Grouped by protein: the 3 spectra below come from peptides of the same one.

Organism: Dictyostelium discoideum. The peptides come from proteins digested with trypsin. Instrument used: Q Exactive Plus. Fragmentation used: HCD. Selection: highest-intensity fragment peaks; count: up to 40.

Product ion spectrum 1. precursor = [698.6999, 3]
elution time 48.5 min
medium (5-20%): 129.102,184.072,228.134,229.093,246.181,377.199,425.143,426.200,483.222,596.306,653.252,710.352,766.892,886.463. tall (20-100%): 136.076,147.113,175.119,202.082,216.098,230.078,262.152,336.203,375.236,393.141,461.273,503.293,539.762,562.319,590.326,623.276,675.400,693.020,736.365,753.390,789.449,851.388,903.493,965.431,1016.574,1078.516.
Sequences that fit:
- VVHGDDLDNLLNNLTSQVK, almost certain
Ions assigned: 129.102: y1-H2O | 147.113: y1 | 202.082: int(DN-CO) | 216.098: int(SQ) | 228.134: int(NL) | 229.093: int(NN) | 230.078: int(DN) | 246.181: y2 | 336.203: b3 | 425.143: int(HGDD) | 426.200: b8 2+ | 461.273: y4 | 483.222: b9 2+ | 539.762: b10 2+ | 562.319: y5 | 596.306: b11 2+ | 623.276: b6 | 675.400: y6 | 693.020: prec-NH3 3+ | 710.352: b13 2+ | 736.365: b7 | 766.892: b14 2+ | 789.449: y7 | 851.388: b8 | 886.463: y8-NH3 | 903.493: y8 | 965.431: b9 | 1016.574: y9 | 1078.516: b10

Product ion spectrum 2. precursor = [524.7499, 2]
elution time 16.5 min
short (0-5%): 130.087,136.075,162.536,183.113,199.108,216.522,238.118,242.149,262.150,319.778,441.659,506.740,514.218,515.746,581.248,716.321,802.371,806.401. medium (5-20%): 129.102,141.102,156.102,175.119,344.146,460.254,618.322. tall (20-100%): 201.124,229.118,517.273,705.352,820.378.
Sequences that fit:
- DIDSTGPTSR, almost certain
Ions assigned: 175.119: y1 | 199.108: int(PT) | 201.124: a2 | 229.118: b2 | 262.150: y2 | 344.146: b3 | 460.254: y4 | 514.218: b5-H2O | 515.746: prec-H2O 2+ | 517.273: y5 | 618.322: y6 | 705.352: y7 | 802.371: y8-H2O | 820.378: y8

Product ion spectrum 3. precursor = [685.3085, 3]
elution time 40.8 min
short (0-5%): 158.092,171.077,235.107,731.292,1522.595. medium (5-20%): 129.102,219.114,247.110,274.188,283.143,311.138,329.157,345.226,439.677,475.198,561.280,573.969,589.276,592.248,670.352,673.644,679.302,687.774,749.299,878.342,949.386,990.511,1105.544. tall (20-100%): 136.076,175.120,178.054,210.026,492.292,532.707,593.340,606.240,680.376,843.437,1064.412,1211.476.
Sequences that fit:
- DGRPYC(cam)EADFYSTFAVR, almost certain
Ions assigned: 136.076: Y immonium | 158.092: y1-NH3 | 175.120: y1 | 219.114: int(FA) | 274.188: y2 | 283.143: int(FY-CO) | 311.138: int(FY) | 329.157: b3 | 345.226: y3 | 439.677: b7 2+ | 475.198: b8 2+ | 492.292: y4 | 532.707: b9 2+ | 561.280: a5 | 589.276: b5 | 593.340: y5 | 606.240: b10 2+ | 679.302: prec-H2O 3+ | 680.376: y6 | 687.774: b11 2+ | 731.292: b12 2+ | 749.299: b6 | 843.437: y7 | 878.342: b7 | 949.386: b8 | 990.511: y8 | 1064.412: b9 | 1105.544: y9 | 1211.476: b10

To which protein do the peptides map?
Paxillin-B (paxB, Q8MML5).

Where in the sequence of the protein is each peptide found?
VVHGDDLDNLLNNLTSQVK (305-323), DIDSTGPTSR (324-333), DGRPYCEADFYSTFAVR (437-453).

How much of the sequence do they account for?
46 of 569 residues (8%).